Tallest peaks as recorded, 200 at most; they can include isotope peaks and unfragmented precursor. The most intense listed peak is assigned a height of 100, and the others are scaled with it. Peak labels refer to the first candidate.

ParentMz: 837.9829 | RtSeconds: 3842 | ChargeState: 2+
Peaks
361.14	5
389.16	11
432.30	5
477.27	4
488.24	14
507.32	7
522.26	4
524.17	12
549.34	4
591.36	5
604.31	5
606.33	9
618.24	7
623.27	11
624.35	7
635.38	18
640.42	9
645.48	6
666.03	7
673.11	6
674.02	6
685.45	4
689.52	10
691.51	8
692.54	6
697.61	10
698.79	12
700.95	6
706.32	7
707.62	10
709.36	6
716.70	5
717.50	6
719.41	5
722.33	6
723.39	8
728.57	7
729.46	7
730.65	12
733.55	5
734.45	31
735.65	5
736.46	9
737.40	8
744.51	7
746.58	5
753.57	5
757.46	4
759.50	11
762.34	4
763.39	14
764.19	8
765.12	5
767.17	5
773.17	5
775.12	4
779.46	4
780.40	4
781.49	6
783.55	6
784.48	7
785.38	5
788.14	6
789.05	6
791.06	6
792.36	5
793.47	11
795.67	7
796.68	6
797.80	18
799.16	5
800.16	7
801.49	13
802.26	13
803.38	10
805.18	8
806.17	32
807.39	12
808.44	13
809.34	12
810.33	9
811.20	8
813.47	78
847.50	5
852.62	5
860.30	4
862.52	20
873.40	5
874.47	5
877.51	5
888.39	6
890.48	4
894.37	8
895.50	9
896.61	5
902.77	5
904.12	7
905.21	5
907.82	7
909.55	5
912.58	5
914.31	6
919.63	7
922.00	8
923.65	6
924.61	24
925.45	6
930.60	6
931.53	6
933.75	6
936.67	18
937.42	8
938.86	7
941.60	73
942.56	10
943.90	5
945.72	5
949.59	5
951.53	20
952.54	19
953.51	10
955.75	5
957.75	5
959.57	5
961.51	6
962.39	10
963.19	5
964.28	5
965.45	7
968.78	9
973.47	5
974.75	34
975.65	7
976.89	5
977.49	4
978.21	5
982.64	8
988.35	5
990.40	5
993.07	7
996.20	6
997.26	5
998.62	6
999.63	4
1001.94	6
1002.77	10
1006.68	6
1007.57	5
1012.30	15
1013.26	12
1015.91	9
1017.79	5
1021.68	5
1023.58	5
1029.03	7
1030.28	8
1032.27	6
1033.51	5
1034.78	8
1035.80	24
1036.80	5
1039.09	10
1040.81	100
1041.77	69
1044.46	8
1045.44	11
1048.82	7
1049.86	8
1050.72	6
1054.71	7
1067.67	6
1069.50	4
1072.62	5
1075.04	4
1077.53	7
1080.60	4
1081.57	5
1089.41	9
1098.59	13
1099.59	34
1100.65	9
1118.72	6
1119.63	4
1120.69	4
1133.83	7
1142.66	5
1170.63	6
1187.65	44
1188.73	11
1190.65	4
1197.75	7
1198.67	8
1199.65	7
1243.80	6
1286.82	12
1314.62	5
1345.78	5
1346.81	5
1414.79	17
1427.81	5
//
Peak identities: 1040.81 = y10, 813.47 = y8, 941.60 = y9, 1041.77 = y10 M+1, 1187.65 = y11, 734.45 = b6, 862.52 = b7, 635.38 = b5, 1414.79 = y13, 488.24 = b4, 1286.82 = y12, 389.16 = b3, 1188.73 = y11 M+1, 717.50 = b6-NH3, 1243.80 = b11, 645.48 = y6, 432.30 = y4, 959.57 = b8, 1427.81 = b13
Peptide candidates:
- FLQVFVQPANVAITK	99%
Formula: C80H127N19O20 | Calculated mass: 1673.9505 Da | Precursor mass error: +0.5 ppm | Intensity explained: 28% | Measured neutral mass: 1673.951 Da | Order not shown by the fragments: F1-L2, N10-V11, A12-I13, T14-K15

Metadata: Species in the dataset: Mus musculus and Rattus norvegicus. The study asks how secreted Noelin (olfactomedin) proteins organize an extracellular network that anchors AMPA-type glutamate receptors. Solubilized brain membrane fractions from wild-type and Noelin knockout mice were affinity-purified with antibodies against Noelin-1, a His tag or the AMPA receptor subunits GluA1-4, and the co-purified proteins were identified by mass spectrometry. Proteins were digested with trypsin. Precursor fragmentation: CID. MS2 resolution: low (0.5 m/z tolerance).